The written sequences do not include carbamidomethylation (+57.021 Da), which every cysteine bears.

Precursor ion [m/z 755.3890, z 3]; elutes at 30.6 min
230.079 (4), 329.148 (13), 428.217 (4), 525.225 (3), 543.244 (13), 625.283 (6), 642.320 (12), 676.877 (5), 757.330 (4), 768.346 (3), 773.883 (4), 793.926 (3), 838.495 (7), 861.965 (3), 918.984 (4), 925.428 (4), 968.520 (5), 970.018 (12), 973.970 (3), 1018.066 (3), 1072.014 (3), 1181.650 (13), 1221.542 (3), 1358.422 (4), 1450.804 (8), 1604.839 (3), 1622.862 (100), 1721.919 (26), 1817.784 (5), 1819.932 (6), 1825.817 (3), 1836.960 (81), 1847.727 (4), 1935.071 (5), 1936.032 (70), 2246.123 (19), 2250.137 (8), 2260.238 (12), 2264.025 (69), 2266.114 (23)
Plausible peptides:
* DNVVDVN(deam)GVGINQTSALHLAAR (prob. 80%)
Measured neutral mass: 2263.145 Da
Peak identities: 230.079 -> b2+; 329.148 -> b3+; 428.217 -> b4+; 525.225 -> b5-H2O+; 543.244 -> b5+; 625.283 -> b6-NH3+; 642.320 -> b6+; 757.330 -> b7+; 838.495 -> y8+; 918.984 -> y18++; 968.520 -> y19++; 1018.066 -> y20++; 1181.650 -> y11+; 1450.804 -> y14+; 1604.839 -> y16-H2O+; 1622.862 -> y16+; 1721.919 -> y17+; 1819.932 -> y18-NH3+; 1836.960 -> y18+; 1936.032 -> y19+

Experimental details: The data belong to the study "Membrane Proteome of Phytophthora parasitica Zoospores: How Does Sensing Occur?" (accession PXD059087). Sample source (organism): Phytophthora nicotianae. Cleaved with trypsin. Run on timsTOF Pro.